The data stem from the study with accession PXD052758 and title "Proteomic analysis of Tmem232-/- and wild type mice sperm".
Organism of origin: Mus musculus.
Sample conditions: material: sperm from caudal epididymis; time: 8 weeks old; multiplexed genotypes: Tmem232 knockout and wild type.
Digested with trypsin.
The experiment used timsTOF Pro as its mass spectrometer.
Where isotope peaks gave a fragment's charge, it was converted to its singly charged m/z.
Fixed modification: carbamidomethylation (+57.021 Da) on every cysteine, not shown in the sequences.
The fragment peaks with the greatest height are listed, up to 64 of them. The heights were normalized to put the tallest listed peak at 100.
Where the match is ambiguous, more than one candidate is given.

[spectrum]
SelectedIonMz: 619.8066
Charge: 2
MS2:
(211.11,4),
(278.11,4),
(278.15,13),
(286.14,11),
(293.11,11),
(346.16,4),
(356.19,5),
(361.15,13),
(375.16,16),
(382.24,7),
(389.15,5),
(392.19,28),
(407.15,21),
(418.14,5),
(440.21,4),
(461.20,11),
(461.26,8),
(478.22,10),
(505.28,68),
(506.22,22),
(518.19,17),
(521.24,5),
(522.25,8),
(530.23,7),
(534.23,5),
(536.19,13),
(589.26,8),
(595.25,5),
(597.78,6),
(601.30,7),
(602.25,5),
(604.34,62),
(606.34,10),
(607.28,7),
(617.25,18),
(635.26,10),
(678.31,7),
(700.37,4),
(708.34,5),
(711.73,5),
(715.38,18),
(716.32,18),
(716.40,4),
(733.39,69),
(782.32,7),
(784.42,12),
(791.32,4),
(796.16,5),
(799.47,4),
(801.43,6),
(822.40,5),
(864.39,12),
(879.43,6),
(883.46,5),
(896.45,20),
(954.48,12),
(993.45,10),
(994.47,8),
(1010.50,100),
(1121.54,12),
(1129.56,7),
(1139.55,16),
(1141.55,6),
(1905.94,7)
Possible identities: {"VEGGYEVLNMK": 0.99}
Modifications: none | Formula: C54H87N13O18S | Precursor mass error: -2.1 ppm
Fragment ions:
y2	278.15
y3	392.19
y4	505.28
y5	604.34
y6	733.39
y7	896.45
y9	1010.50
y10	1139.55
b3	286.14
b5	506.22
b6	635.26
y3-NH3	375.16
y6-H2O	715.38
y7-NH3	879.43
y7-NH3++	440.21
y9-NH3	993.45
y10-H2O	1121.54
b2-H2O	211.11
b6-H2O	617.25
b7-H2O	716.32
a5	478.22
int(GGY)	278.11
int(EGGY)	407.15